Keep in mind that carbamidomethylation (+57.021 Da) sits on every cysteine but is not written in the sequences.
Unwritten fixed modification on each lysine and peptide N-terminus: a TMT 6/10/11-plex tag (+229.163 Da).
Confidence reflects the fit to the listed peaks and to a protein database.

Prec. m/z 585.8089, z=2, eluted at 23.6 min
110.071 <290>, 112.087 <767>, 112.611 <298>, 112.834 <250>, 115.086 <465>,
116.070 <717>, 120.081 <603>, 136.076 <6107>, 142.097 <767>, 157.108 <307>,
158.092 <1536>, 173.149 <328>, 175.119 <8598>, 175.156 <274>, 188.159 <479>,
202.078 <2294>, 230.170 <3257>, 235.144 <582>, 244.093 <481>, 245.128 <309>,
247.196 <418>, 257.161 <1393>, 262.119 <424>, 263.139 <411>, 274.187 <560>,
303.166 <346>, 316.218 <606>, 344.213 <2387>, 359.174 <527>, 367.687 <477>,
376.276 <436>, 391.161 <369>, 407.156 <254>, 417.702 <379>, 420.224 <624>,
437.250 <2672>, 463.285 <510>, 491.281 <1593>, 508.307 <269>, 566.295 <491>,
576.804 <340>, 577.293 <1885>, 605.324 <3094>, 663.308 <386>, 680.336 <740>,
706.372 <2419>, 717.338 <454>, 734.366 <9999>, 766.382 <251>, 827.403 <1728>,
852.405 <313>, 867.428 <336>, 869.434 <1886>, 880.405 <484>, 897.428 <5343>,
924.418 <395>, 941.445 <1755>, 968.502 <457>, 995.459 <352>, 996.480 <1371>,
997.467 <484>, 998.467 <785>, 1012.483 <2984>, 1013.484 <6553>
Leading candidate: NFNEYVR (0.99)
Modifications: only the fixed ones | Chemical formula: C50[13C]4H80N13[15N]O15 | Mass error: +0.0 ppm | Explained intensity: 71% | Backbone bonds with an ion: 6 of 6 | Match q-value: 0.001 | Observed mass: 1169.603 Da | Stretches of unproven order: none
Fragment ions: 734.366 = b4, 175.119 = y1, 136.076 = imm Y, 897.428 = b5, 230.170 = tag ion, 605.324 = b3, 437.250 = y3, 706.372 = a4, 344.213 = b1, 869.434 = a5, 577.293 = parent-NH3++, 827.403 = y6, 491.281 = b2, 158.092 = y1-NH3, 257.161 = y2-NH3, 112.087 = imm R-NH3, 680.336 = y5, 420.224 = y3-NH3, 316.218 = a1, 120.081 = imm F, 235.144 = internal YV-CO, 274.187 = y2, 463.285 = a2, 566.295 = y4, 880.405 = b5-NH3, 244.093 = internal NE, 717.338 = b4-NH3, 262.119 = internal FN, 263.139 = internal YV, 663.308 = y5-NH3, 391.161 = internal FNE, 576.804 = parent-H2O++, 157.108 = y1-H2O, 407.156 = internal NEY

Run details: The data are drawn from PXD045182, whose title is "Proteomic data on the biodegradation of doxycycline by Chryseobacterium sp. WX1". Organism(s): Chryseobacterium sp. P567. Cells lysed in 8 M urea/1% SDS with sonication, BCA quantified, reduced, alkylated, digested; peptides TMT-labelled, pooled, fractionated by high-pH C18 UPLC; fractions analysed on Orbitrap Exploris 480. Sample details: strain: WX1; material: cells; time: 24 h; medium: doxycycline degradation medium. Proteins were cut into peptides with trypsin. How were the spectra acquired? On Orbitrap Exploris 480, using HCD.